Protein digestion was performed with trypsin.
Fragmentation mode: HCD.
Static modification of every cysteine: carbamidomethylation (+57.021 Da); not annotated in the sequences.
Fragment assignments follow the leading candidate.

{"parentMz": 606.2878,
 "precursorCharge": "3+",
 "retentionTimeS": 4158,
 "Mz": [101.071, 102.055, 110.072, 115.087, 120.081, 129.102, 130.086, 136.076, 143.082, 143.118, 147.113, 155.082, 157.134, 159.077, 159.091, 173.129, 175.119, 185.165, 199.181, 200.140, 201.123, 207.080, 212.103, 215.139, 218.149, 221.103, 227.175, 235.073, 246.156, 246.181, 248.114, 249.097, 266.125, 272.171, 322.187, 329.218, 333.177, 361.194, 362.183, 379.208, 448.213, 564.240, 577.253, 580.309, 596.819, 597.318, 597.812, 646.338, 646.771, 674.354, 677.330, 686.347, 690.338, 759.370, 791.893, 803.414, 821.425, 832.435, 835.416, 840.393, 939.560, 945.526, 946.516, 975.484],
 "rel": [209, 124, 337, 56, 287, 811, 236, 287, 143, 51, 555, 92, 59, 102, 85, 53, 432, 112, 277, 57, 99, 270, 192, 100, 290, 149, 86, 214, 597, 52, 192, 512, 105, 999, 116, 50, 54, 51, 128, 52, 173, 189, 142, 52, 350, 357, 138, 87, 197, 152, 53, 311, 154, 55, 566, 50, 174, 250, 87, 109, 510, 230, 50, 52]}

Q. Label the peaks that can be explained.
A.
| m/z | ion |
|---|---|
| 175.119 | y1 |
| 246.156 | y2 |
| 448.213 | y4 |
| 577.253 | y5 |
| 690.338 | y6 |
| 803.414 | y7 |
| 580.309 | y10++ |
| 686.347 | y12++ |
| 791.893 | y14++ |
| 835.416 | y15++ |
| 235.073 | b2 |
| 677.330 | y12-H2O++ |
| 207.080 | a2 |
| 102.055 | Imm-E |

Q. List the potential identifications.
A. M[Oxidation]SPNPDREAILESDAR, probability 99%

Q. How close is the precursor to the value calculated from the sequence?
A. Calc. m/z 606.2880, error -0.3 ppm.